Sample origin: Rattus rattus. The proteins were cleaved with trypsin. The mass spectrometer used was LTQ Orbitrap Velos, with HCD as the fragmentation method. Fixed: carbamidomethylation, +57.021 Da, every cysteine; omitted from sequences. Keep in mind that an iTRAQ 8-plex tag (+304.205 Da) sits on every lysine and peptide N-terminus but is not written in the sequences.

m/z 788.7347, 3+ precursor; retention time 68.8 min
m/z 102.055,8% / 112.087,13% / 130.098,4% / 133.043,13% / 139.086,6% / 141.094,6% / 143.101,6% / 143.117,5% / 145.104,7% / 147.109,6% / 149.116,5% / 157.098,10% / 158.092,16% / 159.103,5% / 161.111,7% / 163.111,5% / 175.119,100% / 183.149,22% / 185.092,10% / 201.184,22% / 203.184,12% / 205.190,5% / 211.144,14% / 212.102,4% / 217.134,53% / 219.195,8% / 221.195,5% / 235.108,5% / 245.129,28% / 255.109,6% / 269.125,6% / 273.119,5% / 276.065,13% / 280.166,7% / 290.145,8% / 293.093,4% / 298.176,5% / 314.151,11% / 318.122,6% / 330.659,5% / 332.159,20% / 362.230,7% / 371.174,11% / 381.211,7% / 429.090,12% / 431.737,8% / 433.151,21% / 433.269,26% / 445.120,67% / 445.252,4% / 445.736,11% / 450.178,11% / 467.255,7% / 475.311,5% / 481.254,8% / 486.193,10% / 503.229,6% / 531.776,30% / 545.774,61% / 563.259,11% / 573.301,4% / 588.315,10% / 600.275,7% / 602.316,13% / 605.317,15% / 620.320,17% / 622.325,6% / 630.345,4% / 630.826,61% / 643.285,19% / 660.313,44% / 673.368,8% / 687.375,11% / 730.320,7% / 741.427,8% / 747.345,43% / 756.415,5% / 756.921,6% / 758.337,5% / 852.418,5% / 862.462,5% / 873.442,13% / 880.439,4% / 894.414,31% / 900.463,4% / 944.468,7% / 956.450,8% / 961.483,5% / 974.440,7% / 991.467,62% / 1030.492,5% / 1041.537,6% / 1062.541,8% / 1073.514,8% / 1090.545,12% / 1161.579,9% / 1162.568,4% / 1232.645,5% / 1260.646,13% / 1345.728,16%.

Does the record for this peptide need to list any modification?
The answer is no.

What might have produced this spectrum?
QGDREAELGLPFSPLCDR
Probability: 99%
Could also be: n/a

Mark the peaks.
175.119 = y1 | 991.467 = y8 | 545.774 = b7++ | 630.826 = b9++ | 217.134 = internal PF-CO | 660.313 = y5 | 747.345 = y6 | 894.414 = y7 | 245.129 = internal PF | 433.269 = b1 | 183.149 = internal LP-CO | 433.151 = y3-NH3 | 332.159 = internal PFS | 643.285 = y5-NH3 | 158.092 = y1-NH3 | 605.317 = b3 | 211.144 = internal LP | 602.316 = b8++ | 133.043 = Imm-C(cam) | 112.087 = Imm-R-NH3 | 1260.646 = b9 | 276.065 = internal CD | 873.442 = b5-NH3 | 1090.545 = b7 | 450.178 = y3 | 371.174 = internal PLC | 687.375 = b10++ | 563.259 = y4 | 314.151 = internal PFS-H2O | 445.736 = b5++ | 157.098 = internal SP-CO | 486.193 = internal PLCD | 185.092 = internal SP | 1161.579 = y10 | 1073.514 = b7-NH3 | 290.145 = y2 | 102.055 = Imm-E | 1062.541 = a7 | 481.254 = b6++ | 944.468 = b6-NH3 | 730.320 = y6-NH3 | 381.211 = b4++ | 974.440 = y8-NH3 | 280.166 = internal SPL-H2O | 330.659 = y5++ | 298.176 = internal SPL | 235.108 = internal FS | 1232.645 = a9 | 273.119 = y2-NH3 | 880.439 = y15++ | 1162.568 = y10 isotope

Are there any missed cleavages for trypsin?
1 missed: after R4.

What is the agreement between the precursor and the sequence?
Calculated m/z: 788.7355; error: -1.0 ppm.